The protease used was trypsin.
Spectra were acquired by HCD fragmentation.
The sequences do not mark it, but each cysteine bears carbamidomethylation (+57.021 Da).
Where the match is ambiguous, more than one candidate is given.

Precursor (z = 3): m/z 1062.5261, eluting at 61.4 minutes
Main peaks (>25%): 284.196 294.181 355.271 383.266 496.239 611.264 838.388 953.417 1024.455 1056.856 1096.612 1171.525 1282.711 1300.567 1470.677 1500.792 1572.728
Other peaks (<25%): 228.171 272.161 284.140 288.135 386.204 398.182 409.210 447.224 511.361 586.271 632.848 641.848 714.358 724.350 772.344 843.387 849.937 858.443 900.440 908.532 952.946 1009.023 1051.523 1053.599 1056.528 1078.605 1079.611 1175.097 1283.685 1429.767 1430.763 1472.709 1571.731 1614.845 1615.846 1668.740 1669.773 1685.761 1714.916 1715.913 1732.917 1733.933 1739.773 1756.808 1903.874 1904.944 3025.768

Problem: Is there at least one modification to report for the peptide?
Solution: Yes, namely acetylation on K16.

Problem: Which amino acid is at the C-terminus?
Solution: The residue is lysine (K).

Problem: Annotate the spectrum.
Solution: 294.181 y2 | 409.210 y3 | 496.239 y4 | 611.264 y5 | 724.350 y6 | 838.388 y7 | 953.417 y8 | 1024.455 y9 | 1171.525 y10 | 586.271 y10++ | 1300.567 y11 | 1470.677 y12 | 1571.731 y13 | 1685.761 y14 | 843.387 y14++ | 1756.808 y15 | 1903.874 y16 | 284.196 b3 | 383.266 b4 | 511.361 b5 | 908.532 b8 | 1096.612 b10 | 1282.711 b11 | 641.848 b11++ | 1429.767 b12 | 1500.792 b13 | 1614.845 b14 | 1715.913 b15 | 858.443 b15++ | 1668.740 y14-NH3 | 1739.773 y15-NH3 | 1078.605 b10-H2O | 632.848 b11-H2O++ | 849.937 b15-NH3++ | 355.271 a4 | 1056.528 prec-H2O+++ | 1056.856 prec-NH3+++ | 228.171 internal VK | 272.161 internal TK(+42.01) | 284.140 internal PW | 288.135 internal TW | 386.204 internal NTK(+42.01) | 398.182 internal PWN | 447.224 internal K(+42.01)EF | 772.344 internal PWNSTW | 1079.611 b10-H2O M+1 | 1430.763 b12 M+1 | 1572.728 y13 M+1 | 1615.846 b14 M+1

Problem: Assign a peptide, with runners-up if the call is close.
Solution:
1. LGIVKPWNSTWFANTK(+42.01)EFADNLDSDFK (confidence 0.90)

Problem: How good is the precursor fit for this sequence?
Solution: The theoretical value, m/z 1062.5241, yields a relative error of +1.9 ppm.